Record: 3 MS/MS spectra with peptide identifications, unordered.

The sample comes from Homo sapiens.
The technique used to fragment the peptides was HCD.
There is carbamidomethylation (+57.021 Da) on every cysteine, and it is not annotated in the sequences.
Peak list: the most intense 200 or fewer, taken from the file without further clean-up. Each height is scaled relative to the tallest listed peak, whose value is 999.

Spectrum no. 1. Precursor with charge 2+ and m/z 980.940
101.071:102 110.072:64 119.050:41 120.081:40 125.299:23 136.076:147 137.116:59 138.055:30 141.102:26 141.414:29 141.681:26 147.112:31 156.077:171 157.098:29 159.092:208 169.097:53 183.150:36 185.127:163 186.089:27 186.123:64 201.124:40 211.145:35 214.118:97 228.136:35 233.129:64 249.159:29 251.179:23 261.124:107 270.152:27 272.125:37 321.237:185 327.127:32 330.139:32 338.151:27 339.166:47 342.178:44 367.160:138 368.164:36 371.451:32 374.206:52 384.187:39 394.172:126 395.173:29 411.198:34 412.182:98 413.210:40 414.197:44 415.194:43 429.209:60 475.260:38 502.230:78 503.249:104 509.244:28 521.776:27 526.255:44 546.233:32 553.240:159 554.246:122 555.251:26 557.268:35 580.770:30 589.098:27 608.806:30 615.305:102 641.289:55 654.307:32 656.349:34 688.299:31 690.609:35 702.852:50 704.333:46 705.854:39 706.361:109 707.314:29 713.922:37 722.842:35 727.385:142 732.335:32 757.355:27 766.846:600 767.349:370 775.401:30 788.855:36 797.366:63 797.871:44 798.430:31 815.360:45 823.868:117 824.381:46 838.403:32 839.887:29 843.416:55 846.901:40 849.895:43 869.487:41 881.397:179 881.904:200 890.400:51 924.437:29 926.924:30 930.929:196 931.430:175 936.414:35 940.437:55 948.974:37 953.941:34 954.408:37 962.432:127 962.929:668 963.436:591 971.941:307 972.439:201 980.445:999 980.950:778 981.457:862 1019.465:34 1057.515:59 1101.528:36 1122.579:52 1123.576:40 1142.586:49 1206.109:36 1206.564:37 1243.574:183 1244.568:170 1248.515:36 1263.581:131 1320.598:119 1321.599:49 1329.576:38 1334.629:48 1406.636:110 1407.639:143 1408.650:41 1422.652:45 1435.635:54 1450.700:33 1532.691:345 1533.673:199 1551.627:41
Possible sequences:
#1 VGGTNPN(deam)GGSFEEVLSSTAH 90%
Chemical formula: C82H125N23O33 | Theoretical neutral mass: 1959.8810 Da | Intensity explained: 37% | Backbone bonds with an ion: 13 of 19 | Observed mass: 1959.865 Da
Peak annotations:
  110.072 imm. H
  120.081 imm. F
  156.077 y1
  157.098 b2
  186.123 a3
  214.118 b3
  327.127 internal NPN(deam)
  330.139 internal GGTN
  411.198 b5-H2O
  412.182 b5-NH3
  415.194 y4
  429.209 b5
  502.230 y5
  526.255 b6
  615.305 y6
  641.289 b7
  766.846 y15++
  767.349 y15++ isotope
  815.360 y16-NH3++
  823.868 y16++
  843.416 y8
  971.941 precursor-H2O++
  972.439 precursor-H2O++ isotope
  980.950 precursor++
  981.457 precursor++ isotope
  1101.528 y10-H2O
  1206.564 y11
  1263.581 y12
  1320.598 y13
  1321.599 y13 isotope
  1329.576 b14-NH3
  1435.635 y14
  1532.691 y15

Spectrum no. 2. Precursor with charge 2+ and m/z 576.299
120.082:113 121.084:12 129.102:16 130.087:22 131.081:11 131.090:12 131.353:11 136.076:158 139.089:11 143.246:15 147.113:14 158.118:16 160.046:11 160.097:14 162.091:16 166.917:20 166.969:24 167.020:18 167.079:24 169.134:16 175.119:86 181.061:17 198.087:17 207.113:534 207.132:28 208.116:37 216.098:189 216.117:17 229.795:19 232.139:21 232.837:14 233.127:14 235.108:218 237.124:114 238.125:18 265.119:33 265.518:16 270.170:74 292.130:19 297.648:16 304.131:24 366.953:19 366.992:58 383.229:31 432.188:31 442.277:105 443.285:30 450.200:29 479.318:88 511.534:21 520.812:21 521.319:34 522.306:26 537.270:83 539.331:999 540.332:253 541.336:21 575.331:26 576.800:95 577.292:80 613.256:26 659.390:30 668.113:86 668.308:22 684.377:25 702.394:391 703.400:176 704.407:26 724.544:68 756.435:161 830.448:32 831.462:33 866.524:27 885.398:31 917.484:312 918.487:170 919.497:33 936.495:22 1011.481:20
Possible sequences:
#1 SFSQYPPLGR 99%
Chemical formula: C53H78N14O15 | Theoretical neutral mass: 1150.5771 Da | Intensity explained: 72% | Backbone bonds with an ion: 7 of 9 | Observed mass: 1150.583 Da
Peak annotations:
  120.082 imm. F
  121.084 imm. F isotope
  136.076 imm. Y
  175.119 y1
  198.087 internal SQ-H2O
  207.113 a2
  208.116 a2 isotope
  216.098 internal SQ
  232.139 y2
  235.108 b2
  270.170 y5++
  292.130 internal QY
  304.131 b3-H2O
  432.188 b4-H2O
  442.277 y4
  443.285 y4 isotope
  450.200 b4
  522.306 y5-NH3
  539.331 y5
  540.332 y5 isotope
  541.336 y5 2nd isotope
  613.256 b5
  702.394 y6
  703.400 y6 isotope
  704.407 y6 2nd isotope
  830.448 y7
  917.484 y8
  918.487 y8 isotope
  919.497 y8 2nd isotope

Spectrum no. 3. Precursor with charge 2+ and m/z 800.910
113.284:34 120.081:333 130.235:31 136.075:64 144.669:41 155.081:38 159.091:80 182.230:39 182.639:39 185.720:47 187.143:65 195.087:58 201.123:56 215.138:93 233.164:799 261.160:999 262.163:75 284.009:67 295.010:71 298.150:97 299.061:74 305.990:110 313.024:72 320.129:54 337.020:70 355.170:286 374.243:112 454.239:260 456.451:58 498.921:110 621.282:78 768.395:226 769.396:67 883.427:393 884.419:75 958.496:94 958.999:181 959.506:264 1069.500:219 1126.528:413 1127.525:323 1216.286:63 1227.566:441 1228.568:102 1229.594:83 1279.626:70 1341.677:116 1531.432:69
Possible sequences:
#1 LFLTGWDSNIVGHAA 99%
Chemical formula: C74H109N19O21 | Theoretical neutral mass: 1599.8045 Da | Intensity explained: 72% | Backbone bonds with an ion: 9 of 14 | Observed mass: 1599.805 Da
Peak annotations:
  120.081 imm. F
  159.091 imm. W
  187.143 internal LT-CO
  195.087 internal GH
  215.138 internal LT
  233.164 a2
  261.160 b2
  262.163 b2 isotope
  298.150 y3
  355.170 y4
  374.243 b3
  454.239 y5
  768.395 y8
  769.396 y8 isotope
  883.427 y9
  1069.500 y10
  1126.528 y11
  1127.525 y11 isotope
  1227.566 y12
  1228.568 y12 isotope